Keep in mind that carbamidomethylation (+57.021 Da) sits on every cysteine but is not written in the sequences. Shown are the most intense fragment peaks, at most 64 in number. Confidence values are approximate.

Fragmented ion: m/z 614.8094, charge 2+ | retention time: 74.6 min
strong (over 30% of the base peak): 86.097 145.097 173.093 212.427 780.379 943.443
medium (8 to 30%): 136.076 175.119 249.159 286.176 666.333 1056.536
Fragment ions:
y1 +R 175.119
y5 666.333
y6 +N 780.379
y7 +Y 943.443
y8 +L 1056.536
b2 +TA 173.093
b3 +L 286.176
a2 145.097
imm. L/I 86.097
imm. Y 136.076
Possible peptides:
* TALYNWAYAR (high, 99%)
Modified residues: none; Precursor mass error: +0.5 ppm; Explained intensity: 89%; Backbone bonds with an ion: 5 of 9; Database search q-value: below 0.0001; Observed mass: 1227.604 Da

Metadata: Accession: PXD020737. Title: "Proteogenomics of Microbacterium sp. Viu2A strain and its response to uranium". The sample under study is from Microbacterium sp. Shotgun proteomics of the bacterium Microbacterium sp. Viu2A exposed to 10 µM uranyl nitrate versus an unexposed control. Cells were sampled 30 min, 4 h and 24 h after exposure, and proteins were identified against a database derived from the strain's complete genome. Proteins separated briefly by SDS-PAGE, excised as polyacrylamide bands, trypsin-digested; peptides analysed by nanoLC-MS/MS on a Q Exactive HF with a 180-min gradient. Protease: trypsin. Instrument | Q Exactive HF.